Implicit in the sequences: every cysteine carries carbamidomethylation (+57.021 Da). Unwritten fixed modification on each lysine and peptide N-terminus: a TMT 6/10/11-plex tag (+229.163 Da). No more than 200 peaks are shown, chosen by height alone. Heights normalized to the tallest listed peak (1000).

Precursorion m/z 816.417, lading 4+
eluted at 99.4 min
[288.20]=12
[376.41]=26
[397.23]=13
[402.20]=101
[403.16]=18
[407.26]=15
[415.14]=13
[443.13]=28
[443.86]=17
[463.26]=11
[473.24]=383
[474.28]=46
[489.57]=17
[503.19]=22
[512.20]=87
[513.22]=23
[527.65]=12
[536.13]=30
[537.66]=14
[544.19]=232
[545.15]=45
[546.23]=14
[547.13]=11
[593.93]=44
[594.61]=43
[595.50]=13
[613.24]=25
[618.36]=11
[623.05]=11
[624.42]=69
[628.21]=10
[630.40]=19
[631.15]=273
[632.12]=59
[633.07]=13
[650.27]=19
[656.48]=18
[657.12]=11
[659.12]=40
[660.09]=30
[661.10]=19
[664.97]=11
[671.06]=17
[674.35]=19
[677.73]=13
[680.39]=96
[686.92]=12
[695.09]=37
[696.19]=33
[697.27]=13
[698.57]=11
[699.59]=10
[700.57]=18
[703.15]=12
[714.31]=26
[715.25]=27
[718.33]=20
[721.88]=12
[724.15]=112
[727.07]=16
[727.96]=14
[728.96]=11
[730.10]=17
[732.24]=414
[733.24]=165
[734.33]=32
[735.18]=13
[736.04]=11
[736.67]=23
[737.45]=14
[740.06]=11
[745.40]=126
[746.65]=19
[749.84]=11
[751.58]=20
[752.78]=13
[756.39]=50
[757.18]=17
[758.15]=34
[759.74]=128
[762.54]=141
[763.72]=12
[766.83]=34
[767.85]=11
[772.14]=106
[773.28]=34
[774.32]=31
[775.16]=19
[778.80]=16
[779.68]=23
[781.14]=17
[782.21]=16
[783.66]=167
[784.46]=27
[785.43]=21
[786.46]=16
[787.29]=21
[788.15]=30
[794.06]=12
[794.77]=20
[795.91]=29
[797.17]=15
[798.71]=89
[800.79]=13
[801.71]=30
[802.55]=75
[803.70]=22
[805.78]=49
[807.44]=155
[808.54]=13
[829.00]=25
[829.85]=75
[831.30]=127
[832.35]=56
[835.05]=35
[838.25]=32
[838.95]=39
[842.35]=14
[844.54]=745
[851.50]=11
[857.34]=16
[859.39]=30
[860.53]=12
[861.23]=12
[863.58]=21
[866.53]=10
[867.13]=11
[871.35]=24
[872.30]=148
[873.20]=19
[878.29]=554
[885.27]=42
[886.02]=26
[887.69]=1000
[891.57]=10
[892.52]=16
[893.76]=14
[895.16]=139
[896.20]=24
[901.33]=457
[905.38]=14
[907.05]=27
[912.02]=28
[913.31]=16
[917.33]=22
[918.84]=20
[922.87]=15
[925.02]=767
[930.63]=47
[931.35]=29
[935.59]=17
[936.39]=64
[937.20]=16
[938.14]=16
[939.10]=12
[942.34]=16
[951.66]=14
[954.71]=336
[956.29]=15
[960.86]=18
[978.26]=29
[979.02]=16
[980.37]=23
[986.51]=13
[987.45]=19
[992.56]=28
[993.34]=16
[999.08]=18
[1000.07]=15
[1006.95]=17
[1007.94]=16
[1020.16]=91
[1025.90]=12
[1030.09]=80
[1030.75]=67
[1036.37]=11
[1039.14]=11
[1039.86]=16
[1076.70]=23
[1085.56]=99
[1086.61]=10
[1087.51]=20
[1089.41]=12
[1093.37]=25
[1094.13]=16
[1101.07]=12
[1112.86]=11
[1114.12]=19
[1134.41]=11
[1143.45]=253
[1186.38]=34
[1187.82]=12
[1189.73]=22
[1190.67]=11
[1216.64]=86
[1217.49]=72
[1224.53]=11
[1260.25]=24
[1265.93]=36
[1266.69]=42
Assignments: 473.24 y4, 544.19 y5 +A, 631.15 y6 +S, 732.24 y7 +T, 831.30 y8 +V, 978.26 y9 +F, 1093.37 y10 +D, 745.40 y14^2+, 954.71 y24^3+, 659.12 b5, 772.14 b6 +L, 885.27 b7 +I, 1186.38 b9 +WD, 887.69 b12^2+ +KDD, 1020.16 b15^2+ +PPA, 1085.56 b16^2+ +M, 1143.45 b17^2+ +D, 1216.64 b18^2+ +F, 1030.09 y17-H2O^2+, 512.20 b4-H2O, 402.20 y3 or b2, 474.28 y4 isotope, 513.22 b4-H2O isotope, 545.15 y5 isotope, 632.12 y6 isotope, 733.24 y7 isotope, 773.28 b6 isotope, 832.35 y8 isotope
Peptide: GDGAELIWDKDDPPAMDFVTSAANLR (secure, 99%)
PTMs: only the fixed ones
Calculated mass: 3261.6382 Da
Share of listed intensity explained: 38%
Backbone bonds with an ion: 14 of 25
Protein match: SUMO-activating enzyme subunit 2 (Uba2, Q9Z1F9)
Protein's organism: Mus musculus
Residues the ladder does not order: G1-D2, G3-E5, W8-D9, K10-D12, P13-A15, A23-R26

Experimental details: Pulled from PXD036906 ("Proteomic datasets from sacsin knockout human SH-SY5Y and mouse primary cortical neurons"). This one is from Mus musculus. Enzyme used for proteolysis: trypsin. Fragmentation = CID. Fragments were measured at unit resolution, so match them within 0.5 m/z.